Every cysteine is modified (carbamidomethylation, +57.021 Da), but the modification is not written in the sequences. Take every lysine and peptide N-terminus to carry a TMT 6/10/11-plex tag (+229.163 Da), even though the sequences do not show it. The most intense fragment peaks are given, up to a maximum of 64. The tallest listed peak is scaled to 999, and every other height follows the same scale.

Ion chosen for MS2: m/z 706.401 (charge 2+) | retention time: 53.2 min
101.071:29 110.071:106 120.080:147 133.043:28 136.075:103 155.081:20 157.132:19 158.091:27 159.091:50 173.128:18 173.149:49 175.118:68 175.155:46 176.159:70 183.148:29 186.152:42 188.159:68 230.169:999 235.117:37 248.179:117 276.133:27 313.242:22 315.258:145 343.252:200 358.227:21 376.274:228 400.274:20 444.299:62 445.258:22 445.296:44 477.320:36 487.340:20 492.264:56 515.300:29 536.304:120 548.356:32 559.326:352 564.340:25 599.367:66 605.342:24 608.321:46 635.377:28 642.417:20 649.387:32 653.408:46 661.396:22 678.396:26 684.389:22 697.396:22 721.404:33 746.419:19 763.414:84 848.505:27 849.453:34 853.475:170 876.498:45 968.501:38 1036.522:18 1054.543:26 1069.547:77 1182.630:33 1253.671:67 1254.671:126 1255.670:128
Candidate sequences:
  ITDFGLCK, weak
  LTDFGLCK, weak
Observed mass: 1410.787 Da
Peak labels, assuming the first: {"230.169": "whole tag", "559.326": "b3", "376.274": "y1", "343.252": "b1", "853.475": "y5", "120.080": "Imm-F", "315.258": "a1", "536.304": "y2", "763.414": "b5", "1069.547": "y7", "444.299": "b2", "876.498": "b6", "968.501": "y6", "649.387": "y3", "133.043": "Imm-C(cam)", "848.505": "a6", "697.396": "p-H2O++", "1036.522": "b7"}

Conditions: In terms of species, the sample is from Mus musculus. Sample details: material: CD4+ T cell blasts; extract: streptavidin affinity purification; mixed: p110δ-AviTag vs control pull-down, unstimulated vs TCR-stimulated. The proteins were cleaved with trypsin. Instrument: Q Exactive Plus (fragmentation by HCD).